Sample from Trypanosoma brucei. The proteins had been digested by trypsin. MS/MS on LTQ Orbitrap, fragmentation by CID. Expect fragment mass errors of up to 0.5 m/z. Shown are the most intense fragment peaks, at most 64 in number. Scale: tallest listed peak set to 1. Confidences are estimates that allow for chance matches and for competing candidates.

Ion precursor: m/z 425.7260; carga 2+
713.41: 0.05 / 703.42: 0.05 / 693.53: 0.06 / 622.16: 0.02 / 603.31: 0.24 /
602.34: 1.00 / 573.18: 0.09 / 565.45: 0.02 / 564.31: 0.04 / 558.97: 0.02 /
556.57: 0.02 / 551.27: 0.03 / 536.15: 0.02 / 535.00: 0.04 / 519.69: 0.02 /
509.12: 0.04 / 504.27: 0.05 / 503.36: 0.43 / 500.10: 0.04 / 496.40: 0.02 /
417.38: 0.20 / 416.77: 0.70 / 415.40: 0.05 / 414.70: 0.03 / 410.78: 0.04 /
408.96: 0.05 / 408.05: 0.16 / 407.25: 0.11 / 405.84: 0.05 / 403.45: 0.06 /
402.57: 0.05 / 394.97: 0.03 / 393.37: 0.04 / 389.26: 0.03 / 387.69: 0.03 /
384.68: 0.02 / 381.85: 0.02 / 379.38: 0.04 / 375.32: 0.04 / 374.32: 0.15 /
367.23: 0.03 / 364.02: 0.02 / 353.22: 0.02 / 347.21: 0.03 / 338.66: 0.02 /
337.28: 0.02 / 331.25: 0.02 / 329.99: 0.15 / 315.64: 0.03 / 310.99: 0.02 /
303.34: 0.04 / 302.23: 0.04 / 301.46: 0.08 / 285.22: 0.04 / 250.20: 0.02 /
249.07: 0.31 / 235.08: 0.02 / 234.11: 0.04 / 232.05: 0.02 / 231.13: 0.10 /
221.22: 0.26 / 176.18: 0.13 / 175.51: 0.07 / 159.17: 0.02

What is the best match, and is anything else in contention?
FTVEAQR (99%)

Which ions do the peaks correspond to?
303.34: y2 | 374.32: y3 | 503.36: y4 | 602.34: y5 | 703.42: y6 | 249.07: b2 | 285.22: y2-H2O | 231.13: b2-H2O | 221.22: a2 | 416.77: precursor-H2O++ | 375.32: y3 isotope | 504.27: y4 isotope | 603.31: y5 isotope

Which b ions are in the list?
b2.

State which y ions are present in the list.
y2, y3, y4, y5 and y6.